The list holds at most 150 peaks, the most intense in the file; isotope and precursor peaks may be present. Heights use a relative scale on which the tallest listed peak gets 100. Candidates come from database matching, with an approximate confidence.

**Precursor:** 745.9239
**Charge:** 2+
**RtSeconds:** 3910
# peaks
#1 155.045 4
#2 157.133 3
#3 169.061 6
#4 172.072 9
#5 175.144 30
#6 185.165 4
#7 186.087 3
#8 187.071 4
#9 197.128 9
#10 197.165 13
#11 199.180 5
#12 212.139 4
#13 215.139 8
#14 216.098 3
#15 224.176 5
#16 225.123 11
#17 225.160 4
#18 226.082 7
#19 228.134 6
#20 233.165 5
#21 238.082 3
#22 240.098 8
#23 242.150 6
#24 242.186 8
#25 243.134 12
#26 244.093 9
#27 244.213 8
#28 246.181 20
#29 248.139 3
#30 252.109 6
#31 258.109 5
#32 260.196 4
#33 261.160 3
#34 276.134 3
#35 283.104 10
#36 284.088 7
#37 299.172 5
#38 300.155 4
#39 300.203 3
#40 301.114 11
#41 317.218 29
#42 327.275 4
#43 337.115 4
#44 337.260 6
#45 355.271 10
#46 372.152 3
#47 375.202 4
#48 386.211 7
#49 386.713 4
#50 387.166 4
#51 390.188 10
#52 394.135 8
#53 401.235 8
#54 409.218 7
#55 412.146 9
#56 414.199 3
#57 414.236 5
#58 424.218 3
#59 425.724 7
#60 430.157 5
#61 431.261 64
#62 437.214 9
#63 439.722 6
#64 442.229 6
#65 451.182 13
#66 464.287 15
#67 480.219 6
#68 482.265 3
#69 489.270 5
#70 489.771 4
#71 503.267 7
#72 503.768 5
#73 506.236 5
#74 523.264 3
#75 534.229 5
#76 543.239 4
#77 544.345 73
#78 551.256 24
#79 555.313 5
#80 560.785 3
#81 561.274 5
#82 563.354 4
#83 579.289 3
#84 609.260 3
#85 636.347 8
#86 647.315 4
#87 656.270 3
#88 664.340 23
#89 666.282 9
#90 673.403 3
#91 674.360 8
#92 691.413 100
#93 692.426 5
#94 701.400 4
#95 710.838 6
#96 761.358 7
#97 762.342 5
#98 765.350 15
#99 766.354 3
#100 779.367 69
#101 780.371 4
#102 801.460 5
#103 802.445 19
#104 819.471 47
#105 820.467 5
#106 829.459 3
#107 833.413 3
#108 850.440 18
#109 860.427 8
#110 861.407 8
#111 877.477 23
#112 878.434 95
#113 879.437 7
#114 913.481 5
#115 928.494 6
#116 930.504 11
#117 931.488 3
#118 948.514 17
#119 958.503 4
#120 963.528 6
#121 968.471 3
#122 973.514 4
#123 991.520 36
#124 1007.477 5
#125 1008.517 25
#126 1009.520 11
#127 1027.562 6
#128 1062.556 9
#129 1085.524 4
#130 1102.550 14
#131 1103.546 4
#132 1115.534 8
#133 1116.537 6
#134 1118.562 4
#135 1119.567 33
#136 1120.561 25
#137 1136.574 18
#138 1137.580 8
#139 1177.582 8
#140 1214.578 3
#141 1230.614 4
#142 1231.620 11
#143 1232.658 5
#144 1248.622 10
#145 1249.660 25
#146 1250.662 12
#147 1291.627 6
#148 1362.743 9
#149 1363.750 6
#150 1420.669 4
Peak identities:
260.196: y2
317.218: y3
464.287: y4
563.354: y5
691.413: y6
877.477: y8
1008.517: y9
1136.574: y10
1249.660: y11
1362.743: y12
242.186: b2
355.271: b3
928.494: b8
1027.562: b9
802.445: y7-H2O
1118.562: y10-H2O
224.176: b2-H2O
225.160: b2-NH3
337.260: b3-H2O
327.275: a3
375.202: int. QVF
414.199: int. GEQV
1009.520: y9 13C
1137.580: y10 13C
1250.662: y11 13C
1363.750: y12 13C
Proposed peptides:
1. KLIQMGEQVFGIK	99%
Modified residues: none
Elemental formula: C68H115N17O18S
Share of listed intensity explained: 23%
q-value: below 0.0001
Neutral mass: 1489.833 Da
Likely also present: FRQELPPHIFALSEETYR, 3+, precursor 745.05. Ions: b4 561.274, b5 674.360, y8 968.471, y9 1115.534

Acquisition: The sample originates from Entamoeba histolytica HM-1:IMSS. Sample conditions: strain: HM-1:IMSS; material: trophozoites; genotype: empty vector (pEhEx-HA mock); treatment: DSP crosslinking; medium: BIS medium; extract: anti-HA co-immunoprecipitation eluate. The sample was digested using trypsin. Spectra from Orbitrap Fusion Lumos.